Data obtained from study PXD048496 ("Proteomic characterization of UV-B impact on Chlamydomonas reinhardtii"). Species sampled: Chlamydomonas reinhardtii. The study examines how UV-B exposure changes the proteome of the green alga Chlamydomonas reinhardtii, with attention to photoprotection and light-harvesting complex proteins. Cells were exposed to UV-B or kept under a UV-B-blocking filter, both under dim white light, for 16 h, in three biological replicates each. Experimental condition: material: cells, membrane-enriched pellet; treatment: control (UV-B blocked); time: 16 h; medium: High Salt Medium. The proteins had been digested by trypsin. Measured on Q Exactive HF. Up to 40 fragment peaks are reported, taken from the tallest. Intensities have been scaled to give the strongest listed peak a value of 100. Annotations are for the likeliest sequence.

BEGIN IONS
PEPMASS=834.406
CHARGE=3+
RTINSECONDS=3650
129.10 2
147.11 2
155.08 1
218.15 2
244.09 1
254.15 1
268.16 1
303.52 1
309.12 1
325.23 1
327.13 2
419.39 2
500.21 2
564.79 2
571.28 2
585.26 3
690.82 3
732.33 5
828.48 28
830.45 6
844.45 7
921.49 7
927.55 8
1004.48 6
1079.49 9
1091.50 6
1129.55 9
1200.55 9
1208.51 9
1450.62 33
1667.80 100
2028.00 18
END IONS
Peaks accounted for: 147.11 is y1; 828.48 is y8; 927.55 is y9; 921.49 is y17(2+); 2028.00 is y19; 1129.55 is y21(2+); 244.09 is b2; 129.10 is y1-18; 327.13 is b3-18; 1004.48 is b19-18(2+); 254.15 is internal VPG
Potential peptides:
1. ENTEGEYSGLEHEVVPGVVESLK	90%
Elemental formula: C108H169N27O41; Monoisotopic mass: 2500.1969 Da; Intensity explained: 29%; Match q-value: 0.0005; From protein: Isopropylmalate dehydrogenase-like domain-containing protein (CHLRE_02g143250v5, A0A2K3E3Z0); Location: 125-147; Protein's organism: Chlamydomonas reinhardtii; Precursor neutral mass: 2500.196 Da